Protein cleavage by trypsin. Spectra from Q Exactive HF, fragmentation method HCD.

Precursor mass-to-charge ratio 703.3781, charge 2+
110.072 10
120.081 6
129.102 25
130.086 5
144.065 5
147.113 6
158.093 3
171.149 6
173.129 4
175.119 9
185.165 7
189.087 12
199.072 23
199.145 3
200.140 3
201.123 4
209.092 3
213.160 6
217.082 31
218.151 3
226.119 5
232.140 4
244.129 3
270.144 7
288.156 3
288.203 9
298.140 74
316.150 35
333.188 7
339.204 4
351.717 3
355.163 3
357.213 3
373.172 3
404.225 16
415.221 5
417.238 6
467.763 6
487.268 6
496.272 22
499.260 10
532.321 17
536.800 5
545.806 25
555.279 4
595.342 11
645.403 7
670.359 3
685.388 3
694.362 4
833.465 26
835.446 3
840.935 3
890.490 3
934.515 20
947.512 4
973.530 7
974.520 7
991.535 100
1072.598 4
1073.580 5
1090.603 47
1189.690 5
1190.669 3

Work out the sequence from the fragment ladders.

A neutral mass of 1404.742 Da follows from the precursor at m/z 703.3781 with charge 2+.

The y ladder begins at 19.018 (water plus a proton) and is read from the C-terminus:
y1 175.119: +156.101 = R
y2 232.140: +57.021 = G
y3 333.188: +101.048 = T
y4 404.225: +71.037 = A
y5 532.321: +128.096 = K
y6 645.403: +113.082 = L/I
y8 833.465: +188.062 = a gap that fits G + M, or S + T (order open)
y9 934.515: +101.050 = T
y10 991.535: +57.020 = G
y11 1090.603: +99.068 = V
MH+ exceeds the last y ion by 315.15, corresponding to an unresolved gap

In the b series, reading runs from the N-terminus and begins at a proton (1.007):
b2 217.082: +216.075 = a gap that fits D + T, or E + S (order open)
b3 316.150: +99.068 = V
b4 415.221: +99.071 = V
b? 1073.580: +658.359 = an unresolved gap
Last b ion to MH+ minus water: 314.16 = a gap that fits K + W (order open)

The steps fix <216.075>VVGT<188.062>LKATGR, where a mass stands for residues that they leave open. Any L could be I.

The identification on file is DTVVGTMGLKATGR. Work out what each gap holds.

DT weighs 216.075, for the gap of 216.075.
MG weighs 188.062, for the gap of 188.062.
Peptide mass: 1404.739 Da (calculated).

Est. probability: 0.99
Marked peaks: 175.12 [y1 +R]; 232.14 [y2 +G]; 333.19 [y3 +T]; 404.23 [y4 +A]; 532.32 [y5 +K]; 645.40 [y6 +L]; 351.72 [y7^2+ +G]; 833.47 [y8 +M]; 417.24 [y8^2+]; 934.52 [y9 +T]; 467.76 [y9^2+]; 991.54 [y10 +G]; 496.27 [y10^2+]; 1090.60 [y11 +V]; 545.81 [y11^2+]; 595.34 [y12^2+ +V]; 217.08 [b2 +DT]; 316.15 [b3 +V]; 415.22 [b4 +V]; 1073.58 [b11]; 158.09 [y1-17]; 973.53 [y10-18]; 974.52 [y10-17]; 487.27 [y10-18^2+]; 1072.60 [y11-18]; 536.80 [y11-18^2+]; 199.07 [b2-18]; 298.14 [b3-18]; 555.28 [b6-18]; 189.09 [a2]; 288.16 [a3]; 171.15 [internal VV-28]; 173.13 [internal TV-28]; 199.15 [internal VV]; 200.14 [internal KA]; 201.12 [internal TV]; 357.21 [internal TVVG]